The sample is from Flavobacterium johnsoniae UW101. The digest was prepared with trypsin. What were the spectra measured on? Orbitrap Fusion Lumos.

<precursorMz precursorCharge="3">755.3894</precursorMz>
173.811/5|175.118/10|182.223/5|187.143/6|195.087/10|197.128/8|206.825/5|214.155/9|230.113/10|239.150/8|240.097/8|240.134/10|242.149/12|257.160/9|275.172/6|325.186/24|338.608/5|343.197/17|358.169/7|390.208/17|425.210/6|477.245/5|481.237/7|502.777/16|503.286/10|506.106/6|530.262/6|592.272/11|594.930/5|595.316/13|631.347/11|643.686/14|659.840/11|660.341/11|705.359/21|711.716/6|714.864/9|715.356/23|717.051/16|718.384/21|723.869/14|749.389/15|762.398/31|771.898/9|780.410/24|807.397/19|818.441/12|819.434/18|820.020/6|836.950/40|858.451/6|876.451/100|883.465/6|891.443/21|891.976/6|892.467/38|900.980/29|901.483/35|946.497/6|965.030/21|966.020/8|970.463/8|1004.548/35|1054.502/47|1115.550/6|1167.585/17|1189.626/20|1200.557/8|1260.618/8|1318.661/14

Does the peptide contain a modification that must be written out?
Yes, the peptide has deamidation on N1.

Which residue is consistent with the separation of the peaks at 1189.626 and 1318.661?
The residue mass of glutamate (E) is 129.043, which matches the gap of 129.035.

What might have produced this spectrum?
N[+0.9840]GYKQLLQEGQKGTSQISQR
Reliability: 95%

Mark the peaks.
[(175.118, "y1"), (214.155, "internal-QL-CO"), (242.149, "internal-QL"), (257.160, "internal-KQ"), (390.208, "y3"), (477.245, "internal-GYKQ"), (502.777, "y9++"), (503.286, "y4"), (592.272, "b5"), (595.316, "y11++"), (631.347, "y5"), (643.686, "y17+++"), (659.840, "y12++"), (660.341, "y12++ 13C"), (705.359, "b6"), (714.864, "b13-NH3++"), (715.356, "y13-NH3++"), (717.051, "y19+++"), (718.384, "y6"), (723.869, "y13++"), (749.389, "precursor-H2O+++"), (771.898, "y14-NH3++"), (780.410, "y14++"), (818.441, "b7"), (819.434, "y7"), (836.950, "y15++"), (858.451, "y8-H2O"), (876.451, "y8"), (891.976, "y16-H2O++"), (892.467, "y16-NH3++"), (900.980, "y16++"), (901.483, "y16++ 13C"), (946.497, "b8"), (965.030, "y17++"), (1004.548, "y9"), (1189.626, "y11"), (1260.618, "b11"), (1318.661, "y12")]